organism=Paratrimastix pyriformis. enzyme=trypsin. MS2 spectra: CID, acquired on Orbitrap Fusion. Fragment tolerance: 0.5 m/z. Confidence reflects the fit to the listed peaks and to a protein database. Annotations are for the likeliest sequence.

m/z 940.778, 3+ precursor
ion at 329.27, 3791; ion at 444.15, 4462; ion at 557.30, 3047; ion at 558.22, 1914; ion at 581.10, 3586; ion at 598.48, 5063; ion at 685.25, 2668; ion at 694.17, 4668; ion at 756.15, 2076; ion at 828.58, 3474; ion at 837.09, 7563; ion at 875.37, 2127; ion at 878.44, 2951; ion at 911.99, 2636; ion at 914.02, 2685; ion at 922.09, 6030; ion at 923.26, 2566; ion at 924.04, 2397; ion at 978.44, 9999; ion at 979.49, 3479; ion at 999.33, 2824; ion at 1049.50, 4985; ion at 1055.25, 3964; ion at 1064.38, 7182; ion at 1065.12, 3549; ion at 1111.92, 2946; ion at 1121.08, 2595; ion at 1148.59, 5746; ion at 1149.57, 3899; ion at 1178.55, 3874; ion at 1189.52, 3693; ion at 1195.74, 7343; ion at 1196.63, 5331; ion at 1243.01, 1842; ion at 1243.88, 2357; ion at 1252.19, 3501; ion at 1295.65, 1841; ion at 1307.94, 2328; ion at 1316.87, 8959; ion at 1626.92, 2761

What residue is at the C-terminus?
Arginine [R].

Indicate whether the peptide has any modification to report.
Yes. Modification list: acetylation on the N-terminus and oxidation on M1.

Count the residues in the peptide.
It contains 25 residues.

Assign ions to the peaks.
329.27  y3 +GPR
444.15  y4 +D
557.30  y5 +I
685.25  y6 +Q
756.15  y7 +A
999.33  y9 +DQ
1195.74  y11 +PV
598.48  y11^2
837.09  y15^2
922.09  y17^2 +AV
1064.38  y20^2 +GNL
1178.55  y22^2 +DL
581.10  b4
694.17  b5 +L
1049.50  b9
1148.59  b10 +V
1295.65  b11 +F
1189.52  b21^2
978.44  b8 or y18^2
1111.92  y21-H2O^2 or y21-NH3^2
1243.01  y23-H2O^2 or y23-NH3^2
1149.57  b10 13C
1196.63  y11 13C

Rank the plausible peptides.
[+42.0106]-M[+15.9949]EFDLGNLAVFDNTPVDQAQIDGPR
Chance of being right: 99%
Alternative assignments: none close